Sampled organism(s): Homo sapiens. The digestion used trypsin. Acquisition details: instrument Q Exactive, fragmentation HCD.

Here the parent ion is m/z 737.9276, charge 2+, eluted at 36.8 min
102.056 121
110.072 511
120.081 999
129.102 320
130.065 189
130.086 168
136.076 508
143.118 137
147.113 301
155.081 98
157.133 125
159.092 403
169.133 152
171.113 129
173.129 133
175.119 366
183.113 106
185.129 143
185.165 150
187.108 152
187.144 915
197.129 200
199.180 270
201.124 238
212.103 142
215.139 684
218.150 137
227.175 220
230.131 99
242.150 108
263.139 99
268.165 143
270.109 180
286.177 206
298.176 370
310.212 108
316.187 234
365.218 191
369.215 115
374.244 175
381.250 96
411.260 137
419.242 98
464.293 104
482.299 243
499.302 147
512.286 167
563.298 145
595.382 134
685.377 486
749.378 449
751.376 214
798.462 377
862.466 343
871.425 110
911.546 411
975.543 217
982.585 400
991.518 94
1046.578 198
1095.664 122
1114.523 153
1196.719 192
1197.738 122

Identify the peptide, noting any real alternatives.
TLTLALIWQLM(ox)R [0.99]

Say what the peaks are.
y1 at 175.119, y4 at 563.298, y5 at 749.378, y6 at 862.466, y7 at 975.543, y8 at 1046.578, b2 at 215.139, b3 at 316.187, y4-CH4SO at 499.302, y5-CH4SO at 685.377, y6-CH4SO at 798.462, y7-CH4SO at 911.546, y8-CH4SO at 982.585, y9-CH4SO at 1095.664, y10-CH4SO at 1196.719, b2-H2O at 197.129, b3-H2O at 298.176, b4-H2O at 411.260, b5-H2O at 482.299, b6-H2O at 595.382, a2 at 187.144, int. TLA-H2O at 268.165, int. TLA at 286.177, imm. W at 159.092